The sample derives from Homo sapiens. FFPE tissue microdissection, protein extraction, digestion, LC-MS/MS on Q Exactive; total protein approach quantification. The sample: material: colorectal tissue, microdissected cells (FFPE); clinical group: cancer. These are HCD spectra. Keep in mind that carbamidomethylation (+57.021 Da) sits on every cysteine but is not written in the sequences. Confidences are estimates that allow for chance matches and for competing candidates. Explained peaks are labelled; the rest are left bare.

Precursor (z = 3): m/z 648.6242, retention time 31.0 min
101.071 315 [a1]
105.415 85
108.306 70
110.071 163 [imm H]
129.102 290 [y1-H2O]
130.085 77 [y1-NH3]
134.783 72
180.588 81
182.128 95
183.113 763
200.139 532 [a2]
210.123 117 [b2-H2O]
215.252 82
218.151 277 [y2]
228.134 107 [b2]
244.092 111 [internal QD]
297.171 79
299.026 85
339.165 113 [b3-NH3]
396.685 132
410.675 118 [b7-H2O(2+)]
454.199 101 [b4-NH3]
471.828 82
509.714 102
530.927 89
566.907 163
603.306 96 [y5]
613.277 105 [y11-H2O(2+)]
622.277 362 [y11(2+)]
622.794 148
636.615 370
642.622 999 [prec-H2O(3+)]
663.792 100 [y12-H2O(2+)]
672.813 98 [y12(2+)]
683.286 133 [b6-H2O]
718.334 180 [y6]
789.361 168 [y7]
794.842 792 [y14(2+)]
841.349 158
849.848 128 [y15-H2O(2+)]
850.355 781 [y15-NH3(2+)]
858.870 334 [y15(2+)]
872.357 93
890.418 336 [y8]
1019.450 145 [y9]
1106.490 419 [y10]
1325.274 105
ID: QVQDETHSETADQQEAK
ID confidence: 99%
Molecular formula: C77H122N24O35; Precursor error: +0.2 ppm; Bonds covered: 11 of 16; Source protein: Death-inducer obliterator 1 (DIDO1, Q9BTC0); Observed mass: 1942.851 Da; Residues the ladder does not order: Q1-V2, D4-E5, Q13-E15, A16-K17